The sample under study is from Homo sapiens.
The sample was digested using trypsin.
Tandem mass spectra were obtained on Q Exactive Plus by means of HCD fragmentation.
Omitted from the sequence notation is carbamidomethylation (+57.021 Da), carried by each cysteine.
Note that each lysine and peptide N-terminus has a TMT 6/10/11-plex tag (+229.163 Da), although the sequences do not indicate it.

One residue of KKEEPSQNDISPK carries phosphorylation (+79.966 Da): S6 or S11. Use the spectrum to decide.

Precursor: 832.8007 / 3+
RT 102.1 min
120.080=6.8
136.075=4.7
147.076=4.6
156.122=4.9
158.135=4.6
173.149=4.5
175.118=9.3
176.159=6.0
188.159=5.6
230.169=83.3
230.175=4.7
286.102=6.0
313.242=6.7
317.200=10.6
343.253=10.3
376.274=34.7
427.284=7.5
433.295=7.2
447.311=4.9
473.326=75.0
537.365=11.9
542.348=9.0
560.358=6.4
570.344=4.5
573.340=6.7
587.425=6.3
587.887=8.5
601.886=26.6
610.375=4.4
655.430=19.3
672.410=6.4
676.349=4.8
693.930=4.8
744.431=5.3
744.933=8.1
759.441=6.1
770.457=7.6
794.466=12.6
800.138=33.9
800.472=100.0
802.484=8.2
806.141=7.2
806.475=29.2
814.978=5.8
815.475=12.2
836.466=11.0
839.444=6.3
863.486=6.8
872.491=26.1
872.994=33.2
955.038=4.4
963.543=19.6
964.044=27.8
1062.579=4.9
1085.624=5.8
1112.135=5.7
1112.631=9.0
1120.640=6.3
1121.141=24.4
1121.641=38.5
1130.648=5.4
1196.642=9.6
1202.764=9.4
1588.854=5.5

The modified site is S11, giving KKEEPSQNDIS(ph)PK. The site that agrees with b6(2+) at 693.930, b8(2+) at 814.978 and b9(2+) at 872.491 is S11 and not S6.

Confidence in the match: 99%
Peak labels: 230.169 -> cleaved tag, 376.274 -> y1, 473.326 -> y2, 537.365 -> b3(2+), 542.348 -> y3-H3PO4, 587.425 -> b1, 601.886 -> b4(2+), 655.430 -> y4-H3PO4, 693.930 -> b6(2+), 770.457 -> y5-H3PO4, 800.138 -> precursor-H3PO4(3+), 814.978 -> b8(2+), 863.486 -> b9-H2O(2+), 872.491 -> b9(2+), 872.994 -> b9(2+) M+1, 963.543 -> b11-H3PO4(2+), 964.044 -> b11-H3PO4(2+) M+1, 1196.642 -> y9-H3PO4, 1202.764 -> b4